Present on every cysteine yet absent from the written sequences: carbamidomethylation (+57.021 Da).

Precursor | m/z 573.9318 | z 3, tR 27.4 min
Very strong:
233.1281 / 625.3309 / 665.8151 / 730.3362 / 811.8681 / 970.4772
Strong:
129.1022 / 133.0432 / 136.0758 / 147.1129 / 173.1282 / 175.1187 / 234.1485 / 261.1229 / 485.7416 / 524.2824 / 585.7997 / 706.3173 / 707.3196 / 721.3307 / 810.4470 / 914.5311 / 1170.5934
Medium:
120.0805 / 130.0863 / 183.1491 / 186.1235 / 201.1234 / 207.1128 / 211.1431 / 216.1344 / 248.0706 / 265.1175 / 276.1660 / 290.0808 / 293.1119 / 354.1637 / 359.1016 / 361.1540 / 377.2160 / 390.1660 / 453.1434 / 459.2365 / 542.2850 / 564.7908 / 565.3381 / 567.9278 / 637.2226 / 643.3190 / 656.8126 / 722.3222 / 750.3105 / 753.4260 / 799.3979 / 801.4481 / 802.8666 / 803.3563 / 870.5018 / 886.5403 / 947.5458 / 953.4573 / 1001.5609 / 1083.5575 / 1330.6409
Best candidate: PYECSLCGKTFTTR (very strong, 99%)
Cleavages seen: 13 of 13
Order not shown by the fragments: none
Labelled peaks: y1 175.1187 | y2 276.1660 | y3 377.2160 | y4 524.2824 | y5 625.3309 | y6 753.4260 | y7 810.4470 | y8 970.4772 | y8²⁺ 485.7416 | y9 1083.5575 | y9²⁺ 542.2850 | y10 1170.5934 | y10²⁺ 585.7997 | y11²⁺ 665.8151 | y12²⁺ 730.3362 | y13²⁺ 811.8681 | b2 261.1229 | b3 390.1660 | b5 637.2226 | b6 750.3105 | y8-NH3 953.4573 | y11-H2O²⁺ 656.8126 | y12-H2O²⁺ 721.3307 | y13-H2O²⁺ 802.8666 | y13-NH3²⁺ 803.3563 | a2 233.1281 | a6 722.3222 | parent-H2O³⁺ 567.9278 | int. SL-CO 173.1282 | int. GK 186.1235 | int. SL 201.1234 | int. CS 248.0706 | int. YE-CO 265.1175 | int. EC 290.0808 | int. YE 293.1119 | int. CSL 361.1540 | int. YEC 453.1434 | int. LCGK 459.2365 | imm(F) 120.0805 | imm(C(cam)) 133.0432 | imm(Y) 136.0758

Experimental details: Experimental condition: run type: standard. Fragmentation: HCD. These are synthetic peptides, not a digest.